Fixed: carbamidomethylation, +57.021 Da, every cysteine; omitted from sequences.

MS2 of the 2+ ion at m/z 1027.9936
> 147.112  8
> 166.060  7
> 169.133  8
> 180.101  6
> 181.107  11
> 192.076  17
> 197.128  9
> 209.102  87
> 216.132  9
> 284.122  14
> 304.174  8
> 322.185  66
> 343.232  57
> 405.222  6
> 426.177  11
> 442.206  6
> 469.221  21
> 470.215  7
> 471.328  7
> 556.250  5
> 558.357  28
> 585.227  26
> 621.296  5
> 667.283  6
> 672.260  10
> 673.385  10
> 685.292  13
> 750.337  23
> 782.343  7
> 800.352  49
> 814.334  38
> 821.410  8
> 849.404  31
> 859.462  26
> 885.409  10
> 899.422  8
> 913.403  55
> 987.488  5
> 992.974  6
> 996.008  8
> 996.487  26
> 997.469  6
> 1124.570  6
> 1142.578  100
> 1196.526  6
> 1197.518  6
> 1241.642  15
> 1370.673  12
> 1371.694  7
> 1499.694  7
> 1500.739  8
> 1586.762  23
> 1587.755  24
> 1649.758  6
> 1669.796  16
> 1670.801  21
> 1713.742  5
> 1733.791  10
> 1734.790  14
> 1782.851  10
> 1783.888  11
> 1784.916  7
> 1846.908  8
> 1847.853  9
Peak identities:
147.112 → y1
343.232 → y3
471.328 → y4
558.357 → y5
673.385 → y6
859.462 → y7
1142.578 → y10
1241.642 → y11
1370.673 → y12
1586.762 → y14
1733.791 → y15
209.102 → b2
322.185 → b3
469.221 → b4
556.250 → b5
685.292 → b6
814.334 → b7
913.403 → b8
1196.526 → b11
1124.570 → y10-H2O
1669.796 → y15-CH4SO
304.174 → b3-H2O
405.222 → b4-CH4SO
621.296 → b6-CH4SO
667.283 → b6-H2O
750.337 → b7-CH4SO
849.404 → b8-CH4SO
181.107 → a2
885.409 → a8
169.133 → int(VP-CO)
197.128 → int(VP)
216.132 → int(SK)
284.122 → int(PAD)
585.227 → int(PADWD)
672.260 → int(PADWDS)
1587.755 → y14 iso1
1670.801 → y15-CH4SO iso1
1734.790 → y15 iso1
Peptide matches: {"AHLM[+15.9949]SEEVPADWDSKPVK": "99%"}
Mods: oxidation on M4 | Elemental formula: C90H139N23O30S | Intensity explained: 76% | Bonds covered: 13 of 17 | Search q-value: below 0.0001 | Source protein: Protein disulfide-isomerase (MEDL_49254, A0A8S3TYR7) | Precursor neutral mass: 2053.973 Da

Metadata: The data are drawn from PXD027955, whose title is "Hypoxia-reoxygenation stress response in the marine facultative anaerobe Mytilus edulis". The sample derives from Mytilus edulis. The digest was prepared with trypsin. Tandem mass spectra were obtained on Q Exactive.